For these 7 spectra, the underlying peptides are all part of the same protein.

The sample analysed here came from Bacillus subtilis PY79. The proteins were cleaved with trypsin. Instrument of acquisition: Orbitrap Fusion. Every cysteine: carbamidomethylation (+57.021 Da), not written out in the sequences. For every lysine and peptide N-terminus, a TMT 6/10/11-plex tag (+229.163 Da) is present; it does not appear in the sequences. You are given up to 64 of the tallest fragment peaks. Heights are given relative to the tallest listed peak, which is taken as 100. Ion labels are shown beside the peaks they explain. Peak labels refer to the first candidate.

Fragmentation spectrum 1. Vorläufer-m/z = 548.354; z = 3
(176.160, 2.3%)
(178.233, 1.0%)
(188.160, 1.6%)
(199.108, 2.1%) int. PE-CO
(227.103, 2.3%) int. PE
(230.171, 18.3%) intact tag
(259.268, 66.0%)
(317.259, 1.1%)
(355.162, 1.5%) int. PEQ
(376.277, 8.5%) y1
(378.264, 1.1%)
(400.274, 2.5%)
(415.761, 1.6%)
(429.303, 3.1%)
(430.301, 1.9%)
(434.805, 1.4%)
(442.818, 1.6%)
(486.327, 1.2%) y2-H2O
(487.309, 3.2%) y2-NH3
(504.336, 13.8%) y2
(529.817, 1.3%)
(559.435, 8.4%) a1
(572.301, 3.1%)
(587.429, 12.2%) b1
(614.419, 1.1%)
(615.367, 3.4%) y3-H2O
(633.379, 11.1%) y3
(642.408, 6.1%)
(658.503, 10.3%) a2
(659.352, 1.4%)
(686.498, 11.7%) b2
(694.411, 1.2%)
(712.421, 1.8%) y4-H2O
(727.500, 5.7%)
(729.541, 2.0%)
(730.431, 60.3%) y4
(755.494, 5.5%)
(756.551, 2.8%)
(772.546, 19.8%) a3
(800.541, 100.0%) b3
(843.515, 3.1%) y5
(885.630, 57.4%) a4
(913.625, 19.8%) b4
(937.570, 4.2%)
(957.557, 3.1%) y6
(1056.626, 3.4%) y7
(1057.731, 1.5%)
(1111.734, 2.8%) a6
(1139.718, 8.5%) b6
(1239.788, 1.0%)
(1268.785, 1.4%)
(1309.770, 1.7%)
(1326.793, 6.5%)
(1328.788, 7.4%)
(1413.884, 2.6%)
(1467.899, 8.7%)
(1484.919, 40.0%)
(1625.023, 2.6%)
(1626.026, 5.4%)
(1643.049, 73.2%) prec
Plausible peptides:
- KVNIPEQK (confident, 99%)

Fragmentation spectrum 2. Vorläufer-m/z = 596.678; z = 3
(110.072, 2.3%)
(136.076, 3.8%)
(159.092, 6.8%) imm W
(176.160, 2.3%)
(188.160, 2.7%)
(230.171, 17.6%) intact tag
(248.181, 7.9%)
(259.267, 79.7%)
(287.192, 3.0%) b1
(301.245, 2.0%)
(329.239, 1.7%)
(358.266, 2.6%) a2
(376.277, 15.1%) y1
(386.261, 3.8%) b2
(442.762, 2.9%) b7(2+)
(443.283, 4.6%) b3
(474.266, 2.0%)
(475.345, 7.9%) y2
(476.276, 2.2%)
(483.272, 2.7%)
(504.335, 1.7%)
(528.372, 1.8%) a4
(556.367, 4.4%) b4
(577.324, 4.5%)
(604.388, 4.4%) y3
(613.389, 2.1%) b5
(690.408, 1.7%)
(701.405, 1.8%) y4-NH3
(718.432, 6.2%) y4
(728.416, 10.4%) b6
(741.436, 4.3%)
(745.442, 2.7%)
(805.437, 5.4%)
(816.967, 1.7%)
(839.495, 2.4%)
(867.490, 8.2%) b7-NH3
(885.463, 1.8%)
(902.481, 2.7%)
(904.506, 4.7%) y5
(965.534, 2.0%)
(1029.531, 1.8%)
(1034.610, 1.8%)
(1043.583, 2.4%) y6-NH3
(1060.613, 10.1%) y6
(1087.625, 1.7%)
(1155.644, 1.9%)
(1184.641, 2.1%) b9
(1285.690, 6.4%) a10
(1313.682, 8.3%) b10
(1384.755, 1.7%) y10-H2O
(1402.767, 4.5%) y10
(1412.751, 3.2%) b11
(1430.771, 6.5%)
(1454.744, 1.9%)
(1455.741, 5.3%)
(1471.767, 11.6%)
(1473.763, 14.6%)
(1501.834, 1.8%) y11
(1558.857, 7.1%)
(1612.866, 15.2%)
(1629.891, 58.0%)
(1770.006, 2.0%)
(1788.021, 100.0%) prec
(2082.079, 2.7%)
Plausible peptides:
- GVGLGDRWNEVK (confident, 99%)

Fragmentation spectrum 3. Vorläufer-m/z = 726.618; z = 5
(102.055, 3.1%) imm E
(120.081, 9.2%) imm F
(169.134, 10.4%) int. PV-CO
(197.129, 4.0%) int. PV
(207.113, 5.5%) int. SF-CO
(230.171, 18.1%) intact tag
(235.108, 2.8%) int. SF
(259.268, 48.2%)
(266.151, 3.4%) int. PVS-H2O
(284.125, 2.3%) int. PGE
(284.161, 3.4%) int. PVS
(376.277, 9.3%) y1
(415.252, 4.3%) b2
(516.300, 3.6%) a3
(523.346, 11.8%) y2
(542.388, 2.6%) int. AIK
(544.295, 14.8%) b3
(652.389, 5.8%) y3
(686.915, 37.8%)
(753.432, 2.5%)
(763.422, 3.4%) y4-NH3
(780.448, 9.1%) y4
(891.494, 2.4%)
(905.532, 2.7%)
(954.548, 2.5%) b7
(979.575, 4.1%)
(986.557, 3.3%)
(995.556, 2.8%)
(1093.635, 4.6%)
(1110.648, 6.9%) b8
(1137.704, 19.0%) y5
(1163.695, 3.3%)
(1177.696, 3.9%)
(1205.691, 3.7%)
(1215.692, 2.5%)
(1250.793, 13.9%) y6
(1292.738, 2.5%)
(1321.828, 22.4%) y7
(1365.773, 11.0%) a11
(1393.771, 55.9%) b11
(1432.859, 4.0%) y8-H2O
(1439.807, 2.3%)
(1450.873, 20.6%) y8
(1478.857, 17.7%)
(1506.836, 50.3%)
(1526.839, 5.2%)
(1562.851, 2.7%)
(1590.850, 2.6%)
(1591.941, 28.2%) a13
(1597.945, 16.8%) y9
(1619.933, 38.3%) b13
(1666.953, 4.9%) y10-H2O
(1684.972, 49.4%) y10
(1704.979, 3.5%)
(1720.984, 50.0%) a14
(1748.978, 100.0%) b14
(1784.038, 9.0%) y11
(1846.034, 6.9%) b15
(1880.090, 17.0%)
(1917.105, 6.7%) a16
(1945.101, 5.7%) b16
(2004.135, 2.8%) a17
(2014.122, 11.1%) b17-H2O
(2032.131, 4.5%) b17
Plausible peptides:
- GQEPITVRPGELLEPVSFEAIKQEFK (confident, 99%)

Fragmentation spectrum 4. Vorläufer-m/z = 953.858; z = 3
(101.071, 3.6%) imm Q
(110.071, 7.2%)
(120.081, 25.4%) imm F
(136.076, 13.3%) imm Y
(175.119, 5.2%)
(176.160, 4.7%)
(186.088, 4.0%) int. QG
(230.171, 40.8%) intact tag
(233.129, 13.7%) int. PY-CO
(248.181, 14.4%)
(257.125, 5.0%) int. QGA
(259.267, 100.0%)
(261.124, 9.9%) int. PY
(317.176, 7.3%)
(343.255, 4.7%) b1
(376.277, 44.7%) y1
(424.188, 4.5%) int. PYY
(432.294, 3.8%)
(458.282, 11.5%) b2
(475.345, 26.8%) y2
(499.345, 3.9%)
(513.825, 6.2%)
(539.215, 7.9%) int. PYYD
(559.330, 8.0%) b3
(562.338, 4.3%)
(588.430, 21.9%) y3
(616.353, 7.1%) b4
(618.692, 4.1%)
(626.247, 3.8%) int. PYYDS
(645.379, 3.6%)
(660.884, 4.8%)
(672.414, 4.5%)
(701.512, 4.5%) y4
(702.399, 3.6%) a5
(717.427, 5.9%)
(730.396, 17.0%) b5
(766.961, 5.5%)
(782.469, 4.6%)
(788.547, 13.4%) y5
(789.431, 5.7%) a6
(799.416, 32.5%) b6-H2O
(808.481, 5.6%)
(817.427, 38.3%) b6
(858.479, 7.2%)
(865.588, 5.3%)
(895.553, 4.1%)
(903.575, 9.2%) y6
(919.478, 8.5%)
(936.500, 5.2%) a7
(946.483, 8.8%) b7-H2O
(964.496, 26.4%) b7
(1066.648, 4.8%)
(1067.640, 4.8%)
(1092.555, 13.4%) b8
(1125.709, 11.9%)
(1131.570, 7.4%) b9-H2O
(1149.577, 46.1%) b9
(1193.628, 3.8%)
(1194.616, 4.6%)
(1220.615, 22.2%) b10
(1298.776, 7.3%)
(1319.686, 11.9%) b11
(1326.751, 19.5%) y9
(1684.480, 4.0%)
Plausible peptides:
- LDTGNSFQGAVITPYYDSLLVK (confident, 99%)

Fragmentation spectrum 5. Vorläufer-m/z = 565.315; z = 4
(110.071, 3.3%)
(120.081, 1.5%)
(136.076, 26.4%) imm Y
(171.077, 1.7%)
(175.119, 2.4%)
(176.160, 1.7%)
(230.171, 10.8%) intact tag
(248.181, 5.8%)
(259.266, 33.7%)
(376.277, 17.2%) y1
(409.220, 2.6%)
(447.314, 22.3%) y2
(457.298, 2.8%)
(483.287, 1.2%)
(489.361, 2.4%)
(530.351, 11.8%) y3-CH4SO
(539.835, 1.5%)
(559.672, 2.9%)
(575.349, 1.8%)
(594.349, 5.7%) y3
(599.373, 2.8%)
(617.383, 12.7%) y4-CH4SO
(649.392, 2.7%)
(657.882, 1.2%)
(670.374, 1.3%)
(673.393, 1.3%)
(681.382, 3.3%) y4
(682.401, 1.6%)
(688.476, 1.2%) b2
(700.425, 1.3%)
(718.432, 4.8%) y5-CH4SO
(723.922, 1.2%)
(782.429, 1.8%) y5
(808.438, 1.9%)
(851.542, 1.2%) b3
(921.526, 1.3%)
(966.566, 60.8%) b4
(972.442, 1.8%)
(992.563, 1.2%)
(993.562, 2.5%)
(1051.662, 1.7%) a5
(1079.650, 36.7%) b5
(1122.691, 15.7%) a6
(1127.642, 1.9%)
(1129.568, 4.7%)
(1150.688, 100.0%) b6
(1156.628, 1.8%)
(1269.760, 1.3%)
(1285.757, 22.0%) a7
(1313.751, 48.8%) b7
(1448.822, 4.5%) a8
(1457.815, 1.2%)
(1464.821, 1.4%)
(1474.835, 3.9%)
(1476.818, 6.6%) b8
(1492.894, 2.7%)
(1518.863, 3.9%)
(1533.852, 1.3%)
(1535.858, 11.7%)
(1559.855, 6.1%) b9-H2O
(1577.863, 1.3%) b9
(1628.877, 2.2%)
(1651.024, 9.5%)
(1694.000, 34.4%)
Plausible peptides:
- TKYDLAYYTSM(+15.99)AK (confident, 99%)

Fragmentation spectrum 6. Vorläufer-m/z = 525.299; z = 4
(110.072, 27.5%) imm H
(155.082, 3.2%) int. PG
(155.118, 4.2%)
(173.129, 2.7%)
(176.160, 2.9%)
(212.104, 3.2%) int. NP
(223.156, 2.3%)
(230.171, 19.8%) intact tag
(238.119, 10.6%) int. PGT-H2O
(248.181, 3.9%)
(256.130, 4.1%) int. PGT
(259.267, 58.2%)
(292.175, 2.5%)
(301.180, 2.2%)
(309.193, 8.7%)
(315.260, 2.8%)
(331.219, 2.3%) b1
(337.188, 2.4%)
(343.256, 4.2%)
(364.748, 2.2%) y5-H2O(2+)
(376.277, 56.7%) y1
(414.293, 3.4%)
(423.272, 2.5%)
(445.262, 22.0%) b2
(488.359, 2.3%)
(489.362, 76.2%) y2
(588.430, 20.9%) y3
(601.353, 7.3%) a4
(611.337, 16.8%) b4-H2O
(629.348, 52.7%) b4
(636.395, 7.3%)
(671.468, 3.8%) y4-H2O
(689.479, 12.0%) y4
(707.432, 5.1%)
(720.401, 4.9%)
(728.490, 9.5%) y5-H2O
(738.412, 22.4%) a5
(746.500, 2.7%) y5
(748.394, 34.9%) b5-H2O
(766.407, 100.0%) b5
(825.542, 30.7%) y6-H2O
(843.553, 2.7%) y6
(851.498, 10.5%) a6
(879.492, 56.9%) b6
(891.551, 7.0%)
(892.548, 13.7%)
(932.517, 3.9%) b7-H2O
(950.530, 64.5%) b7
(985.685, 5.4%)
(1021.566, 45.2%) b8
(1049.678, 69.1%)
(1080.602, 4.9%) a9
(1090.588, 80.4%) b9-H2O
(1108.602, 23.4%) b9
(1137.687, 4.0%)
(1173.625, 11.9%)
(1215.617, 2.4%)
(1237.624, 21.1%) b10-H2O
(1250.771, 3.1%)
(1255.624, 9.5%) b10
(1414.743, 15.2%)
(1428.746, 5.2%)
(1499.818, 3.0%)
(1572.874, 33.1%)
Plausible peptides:
- TNPSHIAASM(+15.99)PGTVIK (confident, 99%)

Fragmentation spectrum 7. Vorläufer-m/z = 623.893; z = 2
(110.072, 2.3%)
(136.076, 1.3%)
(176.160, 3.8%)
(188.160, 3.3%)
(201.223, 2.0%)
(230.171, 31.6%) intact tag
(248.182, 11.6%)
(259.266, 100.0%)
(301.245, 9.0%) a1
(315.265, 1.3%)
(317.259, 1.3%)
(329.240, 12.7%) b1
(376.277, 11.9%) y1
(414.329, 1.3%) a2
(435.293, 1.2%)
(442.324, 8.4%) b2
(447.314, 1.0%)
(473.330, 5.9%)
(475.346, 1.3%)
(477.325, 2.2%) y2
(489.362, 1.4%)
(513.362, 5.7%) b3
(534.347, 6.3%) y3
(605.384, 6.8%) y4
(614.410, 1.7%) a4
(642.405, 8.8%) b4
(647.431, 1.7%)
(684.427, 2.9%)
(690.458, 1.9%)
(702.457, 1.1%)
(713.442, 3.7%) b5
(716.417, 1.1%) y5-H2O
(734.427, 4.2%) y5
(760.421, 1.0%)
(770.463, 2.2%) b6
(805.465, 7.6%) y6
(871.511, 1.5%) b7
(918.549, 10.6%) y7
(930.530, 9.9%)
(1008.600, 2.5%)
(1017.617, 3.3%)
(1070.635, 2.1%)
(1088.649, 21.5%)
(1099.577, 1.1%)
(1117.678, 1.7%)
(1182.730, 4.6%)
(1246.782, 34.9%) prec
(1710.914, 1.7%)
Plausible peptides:
- VLAEAGTK (confident, 99%)

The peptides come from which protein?
Pyruvate carboxylase (pyc, Q9KWU4).

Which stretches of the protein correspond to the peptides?
KVNIPEQK (329-336), LDTGNSFQGAVITPYYDSLLVK (378-399), TKYDLAYYTSMAK (687-699), GVGLGDRWNEVK (848-859), GQEPITVRPGELLEPVSFEAIKQEFK (938-963), TNPSHIAASMPGTVIK (1075-1090), VLAEAGTK (1091-1098).

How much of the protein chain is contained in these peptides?
They cover 105 of 1148 residues (9%).